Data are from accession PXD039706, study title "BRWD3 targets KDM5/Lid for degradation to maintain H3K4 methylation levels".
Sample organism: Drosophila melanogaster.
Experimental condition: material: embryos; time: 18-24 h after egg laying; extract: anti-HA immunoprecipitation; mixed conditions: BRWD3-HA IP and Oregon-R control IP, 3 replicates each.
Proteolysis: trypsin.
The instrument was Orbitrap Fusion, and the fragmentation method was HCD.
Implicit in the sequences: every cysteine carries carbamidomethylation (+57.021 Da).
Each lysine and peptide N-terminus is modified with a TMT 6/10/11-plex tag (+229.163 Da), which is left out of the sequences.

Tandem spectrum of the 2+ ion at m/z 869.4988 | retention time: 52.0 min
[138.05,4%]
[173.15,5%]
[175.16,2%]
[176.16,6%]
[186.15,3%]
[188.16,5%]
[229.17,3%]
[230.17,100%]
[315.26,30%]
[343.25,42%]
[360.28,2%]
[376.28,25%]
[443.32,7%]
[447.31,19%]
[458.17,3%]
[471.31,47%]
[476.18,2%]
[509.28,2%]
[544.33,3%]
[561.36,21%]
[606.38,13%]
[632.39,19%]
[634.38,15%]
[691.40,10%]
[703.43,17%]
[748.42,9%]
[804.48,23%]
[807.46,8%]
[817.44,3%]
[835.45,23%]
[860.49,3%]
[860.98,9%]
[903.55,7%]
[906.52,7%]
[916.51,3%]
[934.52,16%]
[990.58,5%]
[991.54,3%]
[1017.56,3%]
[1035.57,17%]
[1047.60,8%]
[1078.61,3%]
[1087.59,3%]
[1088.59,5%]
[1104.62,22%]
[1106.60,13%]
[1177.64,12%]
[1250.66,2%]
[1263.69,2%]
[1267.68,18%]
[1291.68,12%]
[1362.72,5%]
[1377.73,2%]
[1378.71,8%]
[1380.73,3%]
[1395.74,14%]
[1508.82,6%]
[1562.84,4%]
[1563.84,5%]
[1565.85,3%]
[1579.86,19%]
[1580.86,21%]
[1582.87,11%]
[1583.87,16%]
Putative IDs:
- IQYGGSVTAANAK 0.99
Modifications: only the fixed ones; Mass error: +0.2 ppm; Intensity explained: 83%; Organism: Drosophila melanogaster; Precursor neutral mass: 1736.983 Da; Residues whose order the peaks leave open: none
Peaks accounted for: 230.17 whole tag, 471.31 b2, 343.25 b1, 315.26 a1, 376.28 y1, 835.45 b6, 804.48 y6, 1104.62 y10, 561.36 y3, 447.31 y2, 632.39 y4, 1267.68 y11, 703.43 y5, 1035.57 b8, 934.52 b7, 634.38 b3, 1395.74 y12, 1106.60 b9, 606.38 a3, 1177.64 b10, 1291.68 b11, 691.40 b4, 860.98 p-NH3^2, 748.42 b5, 1378.71 y12-NH3, 807.46 a6, 1047.60 y9, 443.32 a2, 903.55 y7, 906.52 a7, 1362.72 b12, 1088.59 b9-H2O, 990.58 y8, 916.51 b7-H2O, 860.49 p-H2O^2, 1078.61 a9, 817.44 b6-H2O, 1087.59 y10-NH3, 1017.56 b8-H2O, 544.33 y3-NH3, 1377.73 y12-H2O, 1263.69 a11, 1250.66 y11-NH3